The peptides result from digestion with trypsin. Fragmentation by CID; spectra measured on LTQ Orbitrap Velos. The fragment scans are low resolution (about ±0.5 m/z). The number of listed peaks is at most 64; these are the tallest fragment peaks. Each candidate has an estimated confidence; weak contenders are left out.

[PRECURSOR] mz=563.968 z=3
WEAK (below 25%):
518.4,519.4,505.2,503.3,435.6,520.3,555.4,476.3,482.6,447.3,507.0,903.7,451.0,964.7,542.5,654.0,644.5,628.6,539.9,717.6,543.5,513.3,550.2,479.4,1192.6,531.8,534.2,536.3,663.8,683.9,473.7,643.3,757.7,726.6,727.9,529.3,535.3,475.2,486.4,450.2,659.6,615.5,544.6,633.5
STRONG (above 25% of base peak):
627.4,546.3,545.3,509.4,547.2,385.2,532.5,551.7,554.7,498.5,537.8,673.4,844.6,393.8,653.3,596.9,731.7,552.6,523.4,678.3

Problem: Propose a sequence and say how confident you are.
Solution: LDSMILM[Oxidation]SGVELPIR (prob. 99%)

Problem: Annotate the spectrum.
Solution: 627.4 (y5); 509.4 (y9++); 385.2 (y3); 532.5 (b10++); 498.5 (y4); 673.4 (b6); 653.3 (b12++); 596.9 (b11++); 731.7 (y13++); 447.3 (b4); 964.7 (b9); 628.6 (y5 isotope); 1192.6 (b11); 726.6 (y6)

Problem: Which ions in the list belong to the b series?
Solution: b4, b6, b9, b10, b11 and b12.

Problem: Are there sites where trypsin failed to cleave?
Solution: None.

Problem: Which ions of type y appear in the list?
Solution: y3, y4, y5, y6, y9 and y13.

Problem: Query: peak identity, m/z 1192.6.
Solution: The peak at m/z 1192.6 comes from b11, that is, the first 11 residues (LDSMILMSGVE), charge 1+.